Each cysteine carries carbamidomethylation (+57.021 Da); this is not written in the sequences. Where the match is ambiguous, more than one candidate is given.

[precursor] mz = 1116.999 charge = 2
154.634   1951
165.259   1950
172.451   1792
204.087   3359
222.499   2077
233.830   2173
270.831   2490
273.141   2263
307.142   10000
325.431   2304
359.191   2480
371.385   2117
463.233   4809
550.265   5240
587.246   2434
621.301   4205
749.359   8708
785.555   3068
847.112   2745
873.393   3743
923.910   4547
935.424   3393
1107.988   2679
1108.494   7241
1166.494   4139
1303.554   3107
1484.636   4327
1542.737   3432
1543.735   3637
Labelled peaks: y2+ 307.14; int SGIT 359.19; y4+ 463.23; y5+ 550.27; y6+ 621.30; y8+ 749.36; y17++ 873.39; y18++ 923.91; y10+ 935.42; parent-H2O++ 1107.99; parent-NH3++ 1108.49; y12+ 1166.49; y13+ 1303.55; b14+ 1484.64
Peptide: ESGITVNQTHCAADGAASGVCK - good
Modified residues: only the fixed ones
Chemical formula: C88H145N29O35S2
Monoisotopic mass: 2231.9899 Da
Bond coverage: 10 of 21
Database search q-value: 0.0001
Observed mass: 2231.983 Da

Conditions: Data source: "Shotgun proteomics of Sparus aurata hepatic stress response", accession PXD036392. Species of origin: Sparus aurata. enzyme=trypsin. Analysis was carried out on Q Exactive.